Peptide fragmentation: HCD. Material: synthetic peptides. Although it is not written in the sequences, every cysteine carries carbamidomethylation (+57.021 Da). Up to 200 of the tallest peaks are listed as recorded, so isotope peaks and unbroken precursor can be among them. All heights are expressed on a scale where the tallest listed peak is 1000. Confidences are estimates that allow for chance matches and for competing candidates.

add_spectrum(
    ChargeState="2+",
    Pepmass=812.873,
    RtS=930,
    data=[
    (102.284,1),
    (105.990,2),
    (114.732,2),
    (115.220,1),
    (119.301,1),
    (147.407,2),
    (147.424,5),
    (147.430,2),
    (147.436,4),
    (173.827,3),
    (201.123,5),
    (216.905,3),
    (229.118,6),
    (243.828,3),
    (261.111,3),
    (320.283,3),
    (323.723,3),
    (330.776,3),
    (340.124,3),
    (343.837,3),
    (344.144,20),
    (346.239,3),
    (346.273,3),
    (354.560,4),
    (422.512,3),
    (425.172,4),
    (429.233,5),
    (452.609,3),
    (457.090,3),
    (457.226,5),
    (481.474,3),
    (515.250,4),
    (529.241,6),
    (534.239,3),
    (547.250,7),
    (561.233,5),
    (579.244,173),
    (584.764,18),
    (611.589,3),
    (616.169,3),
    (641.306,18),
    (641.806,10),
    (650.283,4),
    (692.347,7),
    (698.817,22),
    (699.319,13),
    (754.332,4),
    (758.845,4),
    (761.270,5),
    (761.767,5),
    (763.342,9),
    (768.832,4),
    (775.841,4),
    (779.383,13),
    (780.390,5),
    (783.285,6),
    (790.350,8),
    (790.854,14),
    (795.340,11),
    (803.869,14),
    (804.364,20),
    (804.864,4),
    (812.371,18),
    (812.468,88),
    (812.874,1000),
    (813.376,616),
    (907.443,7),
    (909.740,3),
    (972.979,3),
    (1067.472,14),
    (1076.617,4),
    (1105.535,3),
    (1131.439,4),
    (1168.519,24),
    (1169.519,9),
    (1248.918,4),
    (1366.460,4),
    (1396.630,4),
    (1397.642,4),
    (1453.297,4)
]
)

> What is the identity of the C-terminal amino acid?
Residue: arginine (R).

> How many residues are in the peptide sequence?
A total of 13 residues.

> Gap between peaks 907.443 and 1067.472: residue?
Between the peaks lies a gap of 160.029, matching cysteine (C) with carbamidomethylation, for which the residue mass is 160.031.

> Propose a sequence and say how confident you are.
VEDITCQSCKQTR (confidence 0.99)

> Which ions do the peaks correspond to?
201.123 (a2); 229.118 (b2); 344.144 (b3); 429.233 (a4); 457.226 (b4); 534.239 (y8++); 584.764 (y9++); 641.306 (y10++); 641.806 (y10++ 13C); 692.347 (y5); 698.817 (y11++); 699.319 (y11++ 13C); 754.332 (y12-H2O++); 763.342 (y12++); 779.383 (y6); 780.390 (y6 13C); 803.869 (p-H2O++); 804.364 (p-NH3++); 804.864 (p-NH3++ 13C); 812.874 (p++); 813.376 (p++ 13C); 907.443 (y7); 1067.472 (y8); 1168.519 (y9); 1169.519 (y9 13C); 1396.630 (y11); 1397.642 (y11 13C)

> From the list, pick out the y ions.
y5, y6, y7, y8, y9, y10, y11 and y12.

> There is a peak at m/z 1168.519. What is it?
That peak, m/z 1168.519, is y9: the last 9 residues (TCQSCKQTR), charge 1+.